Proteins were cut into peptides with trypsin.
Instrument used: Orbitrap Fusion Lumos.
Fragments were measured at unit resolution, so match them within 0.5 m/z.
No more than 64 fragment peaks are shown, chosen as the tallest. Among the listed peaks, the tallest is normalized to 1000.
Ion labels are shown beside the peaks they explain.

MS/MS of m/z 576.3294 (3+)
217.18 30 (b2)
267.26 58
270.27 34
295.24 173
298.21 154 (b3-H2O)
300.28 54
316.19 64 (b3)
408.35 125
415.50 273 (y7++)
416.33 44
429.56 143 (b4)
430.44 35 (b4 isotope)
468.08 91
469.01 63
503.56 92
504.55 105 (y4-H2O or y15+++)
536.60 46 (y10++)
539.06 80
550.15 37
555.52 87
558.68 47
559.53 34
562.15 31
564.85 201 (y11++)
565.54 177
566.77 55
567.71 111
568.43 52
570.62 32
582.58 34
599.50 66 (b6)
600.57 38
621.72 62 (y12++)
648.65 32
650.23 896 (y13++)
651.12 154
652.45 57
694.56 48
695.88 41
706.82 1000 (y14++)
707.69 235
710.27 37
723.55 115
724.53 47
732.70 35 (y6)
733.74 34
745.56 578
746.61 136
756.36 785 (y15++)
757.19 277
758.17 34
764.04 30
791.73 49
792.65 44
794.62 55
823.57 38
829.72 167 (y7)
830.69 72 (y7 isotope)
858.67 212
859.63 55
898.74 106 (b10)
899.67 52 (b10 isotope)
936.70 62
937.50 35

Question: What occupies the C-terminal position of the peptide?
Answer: Lysine [K].

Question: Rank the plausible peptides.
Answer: DTVLGLGGGKPPLEVFK (prob. 0.99)

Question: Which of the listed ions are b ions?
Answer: b2, b3, b4, b6 and b10.

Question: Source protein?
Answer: oligopeptidase A (SELMODRAFT_439159, D8R0T9), residues 664 to 680 (shared; other genes: 1).